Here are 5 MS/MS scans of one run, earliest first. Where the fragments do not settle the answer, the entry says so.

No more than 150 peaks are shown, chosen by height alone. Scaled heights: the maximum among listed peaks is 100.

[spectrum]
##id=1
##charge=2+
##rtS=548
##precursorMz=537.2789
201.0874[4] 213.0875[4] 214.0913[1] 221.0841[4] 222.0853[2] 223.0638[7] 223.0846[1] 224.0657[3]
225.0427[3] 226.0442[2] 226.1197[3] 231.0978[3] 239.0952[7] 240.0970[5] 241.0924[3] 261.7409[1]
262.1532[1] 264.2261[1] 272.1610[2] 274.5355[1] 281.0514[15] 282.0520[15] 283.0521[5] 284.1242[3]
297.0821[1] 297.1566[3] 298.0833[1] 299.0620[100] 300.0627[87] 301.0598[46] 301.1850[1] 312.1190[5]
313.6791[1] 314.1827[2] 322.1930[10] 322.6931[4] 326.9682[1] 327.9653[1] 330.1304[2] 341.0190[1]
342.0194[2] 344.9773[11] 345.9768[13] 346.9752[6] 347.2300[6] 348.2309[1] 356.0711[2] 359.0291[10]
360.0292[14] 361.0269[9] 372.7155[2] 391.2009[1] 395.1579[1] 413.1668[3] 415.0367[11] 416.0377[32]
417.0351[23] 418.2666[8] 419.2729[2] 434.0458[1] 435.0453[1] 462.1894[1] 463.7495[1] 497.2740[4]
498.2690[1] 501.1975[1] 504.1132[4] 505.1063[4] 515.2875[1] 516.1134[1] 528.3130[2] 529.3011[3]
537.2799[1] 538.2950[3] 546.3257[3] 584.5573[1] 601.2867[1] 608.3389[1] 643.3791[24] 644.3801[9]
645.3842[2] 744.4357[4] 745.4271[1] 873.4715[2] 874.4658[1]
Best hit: EAETPQAK(lac)K (0.70)
Interpreted peaks: 643.3791 y5; 322.1930 y5²⁺; 644.3801 y5 isotope; 418.2666 y3; 347.2300 y2; 312.1190 b3-H2O; 201.0874 b2; 322.6931 y5²⁺ isotope; 413.1668 b4-H2O; 546.3257 y4; 529.3011 y4-NH3; 372.7155 y6²⁺; 873.4715 y7; 330.1304 b3; 528.3130 y4-H2O; 645.3842 y5 2nd isotope; 419.2729 y3 isotope; 348.2309 y2 isotope; 313.6791 y5-NH3²⁺; 537.2799 prec²⁺; 463.7495 y8-H2O²⁺

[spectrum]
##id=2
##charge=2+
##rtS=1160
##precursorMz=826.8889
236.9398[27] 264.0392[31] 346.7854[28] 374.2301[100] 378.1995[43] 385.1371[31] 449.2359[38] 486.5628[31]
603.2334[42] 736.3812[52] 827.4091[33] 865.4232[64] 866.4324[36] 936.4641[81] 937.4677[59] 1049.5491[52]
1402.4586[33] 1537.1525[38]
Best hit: SAEEGELAESK(lac)SSQK with an M+1 precursor (0.40)
Interpreted peaks: 936.4641 y8; 865.4232 y7; 937.4677 y8 isotope; 1049.5491 y9; 736.3812 y6; 603.2334 b6; 449.2359 y4; 866.4324 y7 isotope

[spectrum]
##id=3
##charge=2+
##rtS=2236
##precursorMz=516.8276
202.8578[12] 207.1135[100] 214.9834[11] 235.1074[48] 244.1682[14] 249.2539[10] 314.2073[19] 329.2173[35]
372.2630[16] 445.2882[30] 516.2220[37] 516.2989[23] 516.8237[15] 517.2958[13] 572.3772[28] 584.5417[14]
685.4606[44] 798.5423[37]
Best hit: SFILK(lac)KPK (0.85)
Modified residues: lactylation on K5
Share of listed intensity explained: 70%
Backbone bonds with an ion: 5 of 7
Protein's organism: Homo sapiens
Interpreted peaks: 207.1135 a2; 235.1074 b2; 685.4606 y5; 798.5423 y6; 329.2173 internal K(lac)K; 572.3772 y4; 314.2073 internal LK(lac); 372.2630 y3; 516.8237 prec²⁺; 244.1682 y2

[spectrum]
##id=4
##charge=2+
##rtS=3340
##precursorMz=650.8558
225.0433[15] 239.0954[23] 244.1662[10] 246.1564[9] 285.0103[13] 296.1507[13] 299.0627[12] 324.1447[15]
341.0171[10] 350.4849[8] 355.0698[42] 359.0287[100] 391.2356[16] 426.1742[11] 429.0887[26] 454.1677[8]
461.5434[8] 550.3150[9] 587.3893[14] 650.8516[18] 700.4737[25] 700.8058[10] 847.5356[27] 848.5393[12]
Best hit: SNDHFIVK(lac)IR (0.40)
Interpreted peaks: 847.5356 y6; 700.4737 y5; 650.8516 prec²⁺; 587.3893 y4; 848.5393 y6 isotope; 426.1742 a4; 550.3150 y8²⁺; 454.1677 b4

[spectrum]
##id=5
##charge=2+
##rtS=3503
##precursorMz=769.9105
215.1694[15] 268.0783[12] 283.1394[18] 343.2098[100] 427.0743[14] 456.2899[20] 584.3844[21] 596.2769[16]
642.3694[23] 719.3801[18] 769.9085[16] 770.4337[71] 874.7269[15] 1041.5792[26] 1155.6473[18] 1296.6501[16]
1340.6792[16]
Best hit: TPGQNAQK(lac)WIPAR (0.75)
Interpreted peaks: 343.2098 y3; 1041.5792 y8; 642.3694 y5; 456.2899 y4; 719.3801 y12²⁺; 283.1394 internal PGQ; 596.2769 internal PGQNAQ; 769.9085 prec²⁺

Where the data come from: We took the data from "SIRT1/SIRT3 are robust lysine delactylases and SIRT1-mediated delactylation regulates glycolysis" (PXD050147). Species of origin: Homo sapiens. The study asks whether the sirtuins SIRT1 and SIRT3 remove lysine lactylation (Kla) and which proteins they target. Proteins from wild-type, SIRT1 knockout and SIRT3 knockout HepG2 cells were digested, and lactylated or acetylated peptides were enriched with pan-specific antibodies and quantified. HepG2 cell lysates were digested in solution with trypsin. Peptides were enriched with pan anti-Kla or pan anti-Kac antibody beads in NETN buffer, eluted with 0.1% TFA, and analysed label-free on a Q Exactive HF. Sample conditions: strain: HepG2; material: cells; health: hepatoblastoma; genotype: SIRT1 knockout; extract: lysine lactylation peptide enrichment (pan anti-Kla). Digestion protease: trypsin. The mass spectrometer used was Q Exactive HF, with HCD as the fragmentation method.